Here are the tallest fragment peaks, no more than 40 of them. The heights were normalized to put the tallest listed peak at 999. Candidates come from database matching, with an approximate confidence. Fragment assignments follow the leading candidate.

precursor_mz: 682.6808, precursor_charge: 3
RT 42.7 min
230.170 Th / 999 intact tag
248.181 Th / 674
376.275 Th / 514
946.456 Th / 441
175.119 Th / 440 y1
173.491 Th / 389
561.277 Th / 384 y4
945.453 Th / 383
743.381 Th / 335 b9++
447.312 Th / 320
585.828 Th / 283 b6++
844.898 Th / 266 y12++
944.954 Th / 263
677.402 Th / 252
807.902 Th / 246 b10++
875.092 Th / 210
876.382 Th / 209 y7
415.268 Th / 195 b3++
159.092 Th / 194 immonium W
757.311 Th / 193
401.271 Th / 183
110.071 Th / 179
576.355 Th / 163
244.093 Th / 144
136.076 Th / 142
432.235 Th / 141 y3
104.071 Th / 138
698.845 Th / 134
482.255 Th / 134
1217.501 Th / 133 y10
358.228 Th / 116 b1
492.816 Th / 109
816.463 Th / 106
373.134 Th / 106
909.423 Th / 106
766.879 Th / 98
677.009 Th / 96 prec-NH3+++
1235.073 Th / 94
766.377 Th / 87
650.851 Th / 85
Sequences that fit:
#1 [+229.1629]-QNK[+229.1629]PEDEADEWAR (0.99)
Mods: a TMT 6/10/11-plex tag on the N-terminus and a TMT 6/10/11-plex tag on K3; Theoretical neutral mass: 2045.0220 Da; Intensity explained: 42%; Observed mass: 2045.021 Da; Order taken from the database: N2-K3, P4-D6, E7-D9, W11-A12

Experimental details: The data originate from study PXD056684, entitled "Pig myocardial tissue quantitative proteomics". The sample was sourced from Sus scrofa domesticus. Digested with trypsin. MS instrument: Orbitrap Fusion | fragmentation: HCD.